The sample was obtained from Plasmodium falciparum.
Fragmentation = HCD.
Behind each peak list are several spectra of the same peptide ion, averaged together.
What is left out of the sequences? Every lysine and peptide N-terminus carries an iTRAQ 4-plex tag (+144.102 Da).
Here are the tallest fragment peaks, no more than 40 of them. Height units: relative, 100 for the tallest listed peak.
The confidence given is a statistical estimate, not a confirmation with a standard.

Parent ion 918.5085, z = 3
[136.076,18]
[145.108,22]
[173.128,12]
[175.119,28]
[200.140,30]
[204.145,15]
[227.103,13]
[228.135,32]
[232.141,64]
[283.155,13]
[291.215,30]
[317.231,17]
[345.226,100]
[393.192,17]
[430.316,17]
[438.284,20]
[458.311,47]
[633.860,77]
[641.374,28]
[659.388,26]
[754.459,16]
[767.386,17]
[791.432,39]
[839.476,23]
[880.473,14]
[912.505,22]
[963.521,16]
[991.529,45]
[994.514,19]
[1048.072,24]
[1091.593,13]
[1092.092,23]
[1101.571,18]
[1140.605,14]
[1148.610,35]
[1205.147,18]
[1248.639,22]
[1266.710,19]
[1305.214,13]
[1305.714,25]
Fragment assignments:
cleaved tag	145.11
y1	175.12
internal IN-28	200.14
a1	204.15
internal IN	228.14
b1	232.14
a2	317.23
b2	345.23
y3	393.19
a3	430.32
b3	458.31
y9^2	633.86
b5-18	641.37
b5	659.39
b6-18	754.46
y6	767.39
y12^2	791.43
y7	880.47
y16^2	991.53
y8	994.51
y17^2	1048.07
y18^2	1091.59
y18^2 M+1	1092.09
y19^2	1148.61
y20^2	1205.15
y9	1266.71
Candidates, best first: {"SIINSIGTIESLDKNINLFSMR": 0.99}
PTMs: only the fixed ones
Explained intensity: 76%
Bonds covered: 13 of 21
Order not fixed by the main ion series: G7-E10, S11-D13, N17-F19, S20-M21